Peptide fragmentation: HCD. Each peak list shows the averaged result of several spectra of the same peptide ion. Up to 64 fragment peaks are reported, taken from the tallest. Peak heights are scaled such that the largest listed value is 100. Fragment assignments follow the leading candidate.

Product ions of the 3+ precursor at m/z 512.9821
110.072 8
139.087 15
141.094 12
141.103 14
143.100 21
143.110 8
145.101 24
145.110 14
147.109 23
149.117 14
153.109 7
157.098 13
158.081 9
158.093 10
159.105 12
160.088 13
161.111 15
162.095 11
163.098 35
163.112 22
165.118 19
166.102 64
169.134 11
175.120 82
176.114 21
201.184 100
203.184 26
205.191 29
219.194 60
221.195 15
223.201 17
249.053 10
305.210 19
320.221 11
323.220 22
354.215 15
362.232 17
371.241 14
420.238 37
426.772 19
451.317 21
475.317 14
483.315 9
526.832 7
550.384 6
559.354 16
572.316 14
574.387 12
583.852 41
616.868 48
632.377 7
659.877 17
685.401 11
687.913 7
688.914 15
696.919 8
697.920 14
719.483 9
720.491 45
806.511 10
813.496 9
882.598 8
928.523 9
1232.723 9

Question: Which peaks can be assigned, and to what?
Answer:
ion	m/z
y1	175.120
y3	371.241
y5	572.316
y6	685.401
y7^2+	559.354
b1	420.238
b2^2+	426.772
b3^2+	483.315
b4^2+	526.832
b5^2+	583.852
b6^2+	632.377
y1-NH3	158.093
y3-NH3	354.215
tag ion	305.210

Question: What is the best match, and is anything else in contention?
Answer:
1. (+304.21)-DK(+304.21)LSNPVR (99%)

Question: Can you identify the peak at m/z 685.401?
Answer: Peak m/z 685.401 -> y6: the last 6 residues (LSNPVR), charge 1+.

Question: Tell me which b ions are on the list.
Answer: b1, b2, b3, b4, b5 and b6.